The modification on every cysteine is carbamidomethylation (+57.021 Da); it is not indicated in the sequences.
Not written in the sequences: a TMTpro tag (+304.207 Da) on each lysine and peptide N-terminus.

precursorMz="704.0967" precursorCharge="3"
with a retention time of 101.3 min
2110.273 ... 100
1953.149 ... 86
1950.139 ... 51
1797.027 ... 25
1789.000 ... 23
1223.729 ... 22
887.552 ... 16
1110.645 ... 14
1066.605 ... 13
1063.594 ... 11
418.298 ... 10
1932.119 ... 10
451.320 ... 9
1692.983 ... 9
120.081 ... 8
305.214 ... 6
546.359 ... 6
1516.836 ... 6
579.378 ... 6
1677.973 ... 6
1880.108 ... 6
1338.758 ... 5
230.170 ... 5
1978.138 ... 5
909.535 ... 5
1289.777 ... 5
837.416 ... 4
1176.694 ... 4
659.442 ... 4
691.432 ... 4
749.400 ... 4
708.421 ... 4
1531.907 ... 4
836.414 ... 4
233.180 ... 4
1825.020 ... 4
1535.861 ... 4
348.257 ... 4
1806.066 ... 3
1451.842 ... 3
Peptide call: no confident match

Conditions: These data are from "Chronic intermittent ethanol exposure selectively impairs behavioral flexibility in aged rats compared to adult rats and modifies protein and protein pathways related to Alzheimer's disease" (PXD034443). The material is from Rattus norvegicus. Sample details: material: hippocampus; time: aged (70 weeks old at start); tmt mix: ethanol gavage and water gavage rats; fraction: 16. The proteins were cleaved with trypsin. MS used: Q Exactive HF.